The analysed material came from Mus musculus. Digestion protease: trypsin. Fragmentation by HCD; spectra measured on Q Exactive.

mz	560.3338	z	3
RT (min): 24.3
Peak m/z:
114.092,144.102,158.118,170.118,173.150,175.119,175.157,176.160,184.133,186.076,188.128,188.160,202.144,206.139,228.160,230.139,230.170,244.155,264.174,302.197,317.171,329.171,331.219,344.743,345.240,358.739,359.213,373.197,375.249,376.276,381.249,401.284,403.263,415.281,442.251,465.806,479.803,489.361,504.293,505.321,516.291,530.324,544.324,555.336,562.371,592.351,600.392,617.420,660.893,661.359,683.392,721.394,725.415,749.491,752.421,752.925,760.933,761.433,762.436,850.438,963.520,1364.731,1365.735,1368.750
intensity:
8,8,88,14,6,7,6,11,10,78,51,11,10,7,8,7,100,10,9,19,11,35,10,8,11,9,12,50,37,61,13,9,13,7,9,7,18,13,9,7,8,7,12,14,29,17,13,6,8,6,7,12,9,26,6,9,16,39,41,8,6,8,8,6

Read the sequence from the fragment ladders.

At charge 3+, a precursor m/z of 560.3338 gives a neutral mass of 1677.980 Da.

y series, C-terminal residue first, counted from water plus a proton (19.018):
y1 376.276: +357.258 = K(+229.16)
y2 505.321: +129.045 = E
y3 592.351: +87.030 = S
y4 721.394: +129.043 = E
y5 850.438: +129.044 = E
y6 963.520: +113.082 = L/I
From the end of the y ladder to the whole peptide (MH+): 715.47 = a gap that may be E + K(+229.16), after taking off the terminal +229.16 (this step gives no order)

Partial sequence: <715.47>LEESEK(+229.16). L stands for leucine or isoleucine, which have the same mass.

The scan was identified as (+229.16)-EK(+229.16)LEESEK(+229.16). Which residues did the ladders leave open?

(+229.16)-EK(+229.16) weighs 715.463, for the gap of 715.47.
Total: 1677.976 Da calculated, 1677.980 Da from the precursor.

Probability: 99%
Peaks accounted for: whole tag (230.170); y2-H2O++ (244.155); a1 (331.219); b2++ (358.739); b1 (359.213); y1 (376.276); b3++ (415.281); b4++ (479.803); y2 (505.321); b5++ (544.324); y3 (592.351); y7++ (660.893); y4 (721.394); y5 (850.438); y6 (963.520)